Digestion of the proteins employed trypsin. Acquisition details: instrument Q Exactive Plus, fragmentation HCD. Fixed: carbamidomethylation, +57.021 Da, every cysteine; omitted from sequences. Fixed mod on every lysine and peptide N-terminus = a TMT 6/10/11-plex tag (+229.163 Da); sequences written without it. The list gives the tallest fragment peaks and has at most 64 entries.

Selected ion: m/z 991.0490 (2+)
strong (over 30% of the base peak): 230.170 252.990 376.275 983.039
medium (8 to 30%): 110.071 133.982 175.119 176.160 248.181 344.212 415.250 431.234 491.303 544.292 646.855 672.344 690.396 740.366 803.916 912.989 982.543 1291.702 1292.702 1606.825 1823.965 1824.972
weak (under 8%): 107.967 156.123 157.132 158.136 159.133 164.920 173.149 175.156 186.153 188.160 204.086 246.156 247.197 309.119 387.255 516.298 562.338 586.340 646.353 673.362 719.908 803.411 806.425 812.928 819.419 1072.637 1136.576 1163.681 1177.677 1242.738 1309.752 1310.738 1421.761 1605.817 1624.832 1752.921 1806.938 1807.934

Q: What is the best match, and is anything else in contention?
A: NAEQFKDQADK, 99%

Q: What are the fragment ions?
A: 230.170 -> cleaved tag, 376.275 -> y1, 690.396 -> y4, 344.212 -> b1, 982.543 -> parent-NH3^2+, 1291.702 -> b7, 544.292 -> b3, 672.344 -> b4, 491.303 -> y2, 415.250 -> b2, 646.353 -> b7^2+, 1605.817 -> b10, 387.255 -> a2, 819.419 -> b5, 516.298 -> a3, 562.338 -> y3, 1309.752 -> y7, 803.411 -> b10^2+

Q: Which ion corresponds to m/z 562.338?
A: It is y3 at m/z 562.338: the last 3 residues (ADK), charge 1+.